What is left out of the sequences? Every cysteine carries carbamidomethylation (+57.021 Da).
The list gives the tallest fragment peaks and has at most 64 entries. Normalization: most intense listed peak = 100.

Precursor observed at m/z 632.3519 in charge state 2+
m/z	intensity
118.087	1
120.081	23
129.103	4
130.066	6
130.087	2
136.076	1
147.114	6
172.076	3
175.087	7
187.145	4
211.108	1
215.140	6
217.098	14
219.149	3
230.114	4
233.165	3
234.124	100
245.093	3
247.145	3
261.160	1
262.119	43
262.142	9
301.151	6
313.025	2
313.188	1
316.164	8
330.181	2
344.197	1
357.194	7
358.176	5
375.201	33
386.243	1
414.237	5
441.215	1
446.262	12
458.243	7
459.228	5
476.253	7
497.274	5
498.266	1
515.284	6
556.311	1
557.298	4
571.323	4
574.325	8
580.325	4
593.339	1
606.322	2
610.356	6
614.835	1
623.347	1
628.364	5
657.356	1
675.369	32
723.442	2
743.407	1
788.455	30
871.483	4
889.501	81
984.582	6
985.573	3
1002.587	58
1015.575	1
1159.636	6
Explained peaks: 120.08 immonium F, 129.10 y1-H2O, 130.09 y1-NH3, 147.11 y1, 187.15 int LT-CO, 215.14 int LT, 230.11 int TQ, 233.17 int FL-CO, 234.12 a2, 245.09 b2-NH3, 261.16 int FL, 262.12 b2, 262.14 y2, 301.15 int TQA, 313.19 int QAI, 357.19 b3-H2O, 358.18 b3-NH3, 375.20 b3, 414.24 int LTQA, 446.26 y4, 458.24 b4-H2O, 459.23 b4-NH3, 476.25 b4, 556.31 y5-H2O, 557.30 y5-NH3, 571.32 b5-H2O, 574.33 y5, 623.35 precursor-H2O(2+), 657.36 y6-H2O, 675.37 y6, 788.46 y7, 889.50 y8, 984.58 y9-H2O, 1002.59 y9
Potential peptides:
  NFLTLTQAIDK [99%]
Mods: none
Elemental formula: C57H94N14O18
Monoisotopic mass: 1262.6871 Da
Mass error: +1.7 ppm
Share of listed intensity explained: 83%
Backbone bonds with an ion: 8 of 10
Source protein: Leucine--tRNA ligase, cytoplasmic (LARS1, Q9P2J5)
Taxon: Homo sapiens
Precursor neutral mass: 1262.689 Da
Residues the ladder does not order: N1-F2, A8-I9

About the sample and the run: The specimen is from Homo sapiens. The fragments were produced by HCD.